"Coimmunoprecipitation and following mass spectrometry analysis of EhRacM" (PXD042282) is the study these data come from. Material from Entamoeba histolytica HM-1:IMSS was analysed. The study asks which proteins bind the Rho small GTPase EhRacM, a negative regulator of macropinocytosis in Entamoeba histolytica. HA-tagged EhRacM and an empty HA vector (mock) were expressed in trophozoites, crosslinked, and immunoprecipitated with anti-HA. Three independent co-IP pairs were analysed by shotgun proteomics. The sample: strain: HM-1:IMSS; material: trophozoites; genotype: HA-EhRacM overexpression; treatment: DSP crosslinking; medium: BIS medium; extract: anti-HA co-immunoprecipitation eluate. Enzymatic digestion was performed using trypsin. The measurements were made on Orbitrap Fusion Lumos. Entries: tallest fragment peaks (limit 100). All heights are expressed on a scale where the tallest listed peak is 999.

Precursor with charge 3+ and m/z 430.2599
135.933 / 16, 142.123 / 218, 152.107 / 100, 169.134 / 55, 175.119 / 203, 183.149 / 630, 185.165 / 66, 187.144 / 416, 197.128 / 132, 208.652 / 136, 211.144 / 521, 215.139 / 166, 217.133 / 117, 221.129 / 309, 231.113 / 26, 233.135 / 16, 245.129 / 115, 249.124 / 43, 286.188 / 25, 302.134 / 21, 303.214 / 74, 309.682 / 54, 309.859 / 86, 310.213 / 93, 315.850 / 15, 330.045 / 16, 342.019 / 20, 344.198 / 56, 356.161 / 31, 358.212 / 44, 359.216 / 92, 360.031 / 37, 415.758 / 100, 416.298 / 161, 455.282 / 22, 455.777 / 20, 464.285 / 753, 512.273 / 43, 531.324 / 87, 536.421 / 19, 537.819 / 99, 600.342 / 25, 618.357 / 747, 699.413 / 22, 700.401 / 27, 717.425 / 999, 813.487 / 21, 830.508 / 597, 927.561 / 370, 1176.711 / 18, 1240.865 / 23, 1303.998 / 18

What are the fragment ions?
y1 +R (175.119), y2 +K (303.214), y3 +I (416.298), y3++ (208.652), y4 +D (531.324), y5 +S (618.357), y5++ (309.682), y6 +V (717.425), y6++ (359.216), y7 +L (830.508), y7++ (415.758), y8 +P (927.561), y8++ (464.285), y8+++ (309.859), y9++ +F (537.819), b2 +LT (215.139), y2-NH3 (286.188), y5-H2O (600.342), y6-H2O (699.413), y6-NH3 (700.401), y7-NH3 (813.487), y8-H2O++ (455.282), b2-H2O (197.128), b3-H2O (344.198), a2 (187.144), internal PL-CO (183.149), internal PL (211.144), internal FP-CO (217.133), internal TF-CO (221.129), internal TF-H2O (231.113), internal FP (245.129), internal TF (249.124), internal VSD (302.134), internal PLV (310.213), internal FPL (358.212), internal PLVSD (512.273)

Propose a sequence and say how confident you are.
LTFPLVSDIKR - high, 99%